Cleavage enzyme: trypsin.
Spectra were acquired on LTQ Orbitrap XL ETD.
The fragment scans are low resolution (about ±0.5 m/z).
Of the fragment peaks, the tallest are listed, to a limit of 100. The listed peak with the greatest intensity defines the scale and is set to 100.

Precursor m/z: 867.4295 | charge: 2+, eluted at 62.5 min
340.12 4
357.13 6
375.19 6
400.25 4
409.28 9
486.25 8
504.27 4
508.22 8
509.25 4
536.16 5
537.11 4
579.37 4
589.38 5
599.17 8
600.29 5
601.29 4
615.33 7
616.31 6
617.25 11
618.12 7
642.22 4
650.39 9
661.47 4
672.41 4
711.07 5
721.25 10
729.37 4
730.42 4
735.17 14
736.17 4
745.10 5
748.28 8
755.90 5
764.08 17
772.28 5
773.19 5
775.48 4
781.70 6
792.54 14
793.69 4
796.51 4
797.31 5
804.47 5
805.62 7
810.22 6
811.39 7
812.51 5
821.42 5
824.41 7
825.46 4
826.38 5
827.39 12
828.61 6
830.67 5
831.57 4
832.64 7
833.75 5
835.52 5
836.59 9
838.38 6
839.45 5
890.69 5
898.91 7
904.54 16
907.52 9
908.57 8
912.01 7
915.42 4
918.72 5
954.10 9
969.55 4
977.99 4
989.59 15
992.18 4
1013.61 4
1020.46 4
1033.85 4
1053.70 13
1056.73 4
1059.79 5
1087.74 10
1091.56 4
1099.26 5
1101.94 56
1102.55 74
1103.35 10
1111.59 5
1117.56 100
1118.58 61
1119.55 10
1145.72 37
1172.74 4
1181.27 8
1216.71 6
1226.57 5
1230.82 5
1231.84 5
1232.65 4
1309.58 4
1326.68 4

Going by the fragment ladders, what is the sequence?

The precursor at m/z 867.4295, charge 2+, has a neutral mass of 1732.844 Da.

y series (read from the C-terminus; start 19.018, water plus a proton):
y(n) 409.28: +390.26 = an unresolved gap
y(n) 508.22: +98.94 = V
y(n) 579.37: +71.15 = A
y(n) 650.39: +71.02 = A
y(n) 721.25: +70.86 = A
y(n) 792.54: +71.29 = A
y(n) 907.52: +114.98 = D
y(n) 1020.46: +112.94 = L/I
y(n) 1117.56: +97.10 = P
Beyond the last y ion, up to the whole peptide (MH+): 616.29 = an unresolved gap

The b series goes from the N-terminus, and its starting value is a proton (1.007):
b(n) 375.19: +374.18 = an unresolved gap
b(n) 504.27: +129.08 = E
b(n) 617.25: +112.98 = L/I
b(n) 827.39: +210.14 = a mass that would fit L/I + P
b(n) 1013.61: +186.22 = a mass that would fit W, or A + D, or E + G, or S + V
b(n) 1226.57: +212.96 = a mass that would fit G + R, or N + V

Reading, N- to C-terminus: [374.18 Da]ELPLDAAAAV[390.26 Da] (unresolved stretches are given as masses). L = Leu or Ile.

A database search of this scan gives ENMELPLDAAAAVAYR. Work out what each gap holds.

374.18 = ENM (calculated 374.126)
390.26 = AYR (calculated 390.202)
Whole peptide: calculated 1732.845 Da, measured 1732.844.

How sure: confident, 99%
Explained peaks: {"409.28": "y_3", "508.22": "y_4", "579.37": "y_5", "650.39": "y_6", "721.25": "y_7", "792.54": "y_8", "907.52": "y_9", "1020.46": "y_10", "1117.56": "y_11", "375.19": "b_3", "504.27": "b_4", "617.25": "b_5", "827.39": "b_7", "1013.61": "b_9", "1226.57": "b_12", "357.13": "b_3-H2O", "486.25": "b_4-H2O", "599.17": "b_5-H2O", "793.69": "y_8 isotope", "1118.58": "y_11 isotope"}